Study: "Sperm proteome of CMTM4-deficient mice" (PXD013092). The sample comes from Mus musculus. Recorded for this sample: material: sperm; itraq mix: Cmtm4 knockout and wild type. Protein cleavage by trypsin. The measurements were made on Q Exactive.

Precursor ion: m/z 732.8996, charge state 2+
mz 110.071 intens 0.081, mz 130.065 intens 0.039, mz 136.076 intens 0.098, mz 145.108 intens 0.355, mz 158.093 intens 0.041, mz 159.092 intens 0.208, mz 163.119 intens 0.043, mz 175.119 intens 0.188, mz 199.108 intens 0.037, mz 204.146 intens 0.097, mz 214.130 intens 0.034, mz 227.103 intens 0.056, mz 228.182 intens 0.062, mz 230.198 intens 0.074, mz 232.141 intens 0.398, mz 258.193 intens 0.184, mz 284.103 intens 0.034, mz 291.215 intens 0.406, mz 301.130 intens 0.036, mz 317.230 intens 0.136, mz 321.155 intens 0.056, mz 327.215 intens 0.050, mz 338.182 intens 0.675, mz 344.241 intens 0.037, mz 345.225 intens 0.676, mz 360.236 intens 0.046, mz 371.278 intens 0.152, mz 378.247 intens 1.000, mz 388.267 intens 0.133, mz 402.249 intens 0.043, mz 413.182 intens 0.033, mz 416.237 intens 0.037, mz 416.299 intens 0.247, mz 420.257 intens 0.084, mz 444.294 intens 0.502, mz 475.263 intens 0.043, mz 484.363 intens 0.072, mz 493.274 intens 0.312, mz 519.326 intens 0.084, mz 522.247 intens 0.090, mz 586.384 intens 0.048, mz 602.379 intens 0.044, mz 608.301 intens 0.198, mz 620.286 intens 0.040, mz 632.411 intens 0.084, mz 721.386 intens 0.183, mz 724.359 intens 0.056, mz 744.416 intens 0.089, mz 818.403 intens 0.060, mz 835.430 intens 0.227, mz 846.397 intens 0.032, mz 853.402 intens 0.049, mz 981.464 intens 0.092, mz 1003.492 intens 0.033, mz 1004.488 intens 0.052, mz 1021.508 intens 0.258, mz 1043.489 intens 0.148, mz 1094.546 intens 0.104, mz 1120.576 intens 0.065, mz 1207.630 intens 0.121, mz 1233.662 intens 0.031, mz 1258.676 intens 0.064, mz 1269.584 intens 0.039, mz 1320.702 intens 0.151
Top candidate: [+144.1021]-SLVWNLDDSK[+144.1021]
Confidence in the match: firm, 99%
Elemental formula: C60[13C]6H105N15[15N]2O20
Backbone bonds with an ion: 9 of 9
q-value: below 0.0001
Observed mass: 1463.785 Da
Order not shown by the fragments: none
Matched peaks:
145.108  intact tag
159.092  imm(W)
204.146  a1
232.141  b1
291.215  y1
301.130  WN internal
317.230  a2
327.215  b2-H2O
345.225  b2
360.236  y2-H2O
378.247  y2
416.299  a3
444.294  b3
475.263  y3-H2O
493.274  y3
608.301  y4
721.386  y5
744.416  b5
818.403  y6-NH3
835.430  y6
1003.492  y7-H2O
1004.488  y7-NH3
1021.508  y7
1120.576  y8
1233.662  y9